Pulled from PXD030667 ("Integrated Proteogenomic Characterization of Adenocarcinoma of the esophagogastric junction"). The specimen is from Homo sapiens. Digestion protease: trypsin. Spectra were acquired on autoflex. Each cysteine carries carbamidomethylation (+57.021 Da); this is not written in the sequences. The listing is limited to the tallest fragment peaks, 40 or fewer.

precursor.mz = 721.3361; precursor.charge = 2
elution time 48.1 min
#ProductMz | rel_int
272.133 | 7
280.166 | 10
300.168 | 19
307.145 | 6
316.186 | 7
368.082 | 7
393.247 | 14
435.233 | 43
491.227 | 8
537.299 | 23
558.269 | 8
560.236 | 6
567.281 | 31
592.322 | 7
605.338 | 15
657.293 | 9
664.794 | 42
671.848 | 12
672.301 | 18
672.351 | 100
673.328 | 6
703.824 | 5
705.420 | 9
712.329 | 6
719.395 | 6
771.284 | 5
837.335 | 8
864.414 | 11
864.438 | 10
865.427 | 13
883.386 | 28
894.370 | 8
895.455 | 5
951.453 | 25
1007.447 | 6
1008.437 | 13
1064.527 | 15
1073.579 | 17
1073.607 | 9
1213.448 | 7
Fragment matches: y3 (435.233) | y5 (605.338) | y8 (864.414) | y9 (951.453) | y10 (1064.527) | y12^2 (664.794) | b4 (491.227) | b8 (837.335) | b9 (894.370) | b10 (1007.447) | y11-98^2 (567.281) | b3-98 (280.166) | b4-98 (393.247) | b6-98 (537.299) | parent-98^2 (672.351) | parent-18^2 (712.329)
Candidate: LPS(+79.97)LSGSDGIPYR
Reliability: confident
PTMs: phosphorylation on S3 | Bonds covered: 7 of 12 | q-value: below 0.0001 | Protein match: Ephrin type-A receptor 1 (EPHA1, P21709) | Protein positions: 904-916 | Neutral mass: 1440.658 Da | Residues the ladder does not order: P2-S3, G6-D8, P11-R13